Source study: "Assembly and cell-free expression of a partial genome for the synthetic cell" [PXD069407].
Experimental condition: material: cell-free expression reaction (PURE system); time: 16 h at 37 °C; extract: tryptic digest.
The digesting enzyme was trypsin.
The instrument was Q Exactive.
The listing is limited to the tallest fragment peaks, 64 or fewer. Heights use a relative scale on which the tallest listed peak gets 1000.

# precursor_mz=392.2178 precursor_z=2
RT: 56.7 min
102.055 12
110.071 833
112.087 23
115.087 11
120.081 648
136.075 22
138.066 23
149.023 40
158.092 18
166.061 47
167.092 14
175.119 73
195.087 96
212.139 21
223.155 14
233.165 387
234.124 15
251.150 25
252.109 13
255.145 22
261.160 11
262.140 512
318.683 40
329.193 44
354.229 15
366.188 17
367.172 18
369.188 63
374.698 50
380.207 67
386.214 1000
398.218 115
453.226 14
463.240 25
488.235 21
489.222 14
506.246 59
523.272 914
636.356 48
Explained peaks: immonium H = 110.071, immonium R-17 = 112.087, immonium F = 120.081, y1-17 = 158.092, int HG-28 = 167.092, y1 = 175.119, int HG = 195.087, int IH-28 = 223.155, a2 = 233.165, int IH = 251.150, int HGG = 252.109, y2-17 = 255.145, b2 = 261.160, y5^2 = 262.140, y6^2 = 318.683, y3 = 329.193, y4-17 = 369.188, b3-18 = 380.207, y4 = 386.214, b3 = 398.218, y5-17 = 506.246, y5 = 523.272, y6 = 636.356
Putative IDs:
1. FIHGGPR - 99%
PTMs: none; Calculated monoisotopic mass: 782.4188 Da; Order not shown by the fragments: G5-P6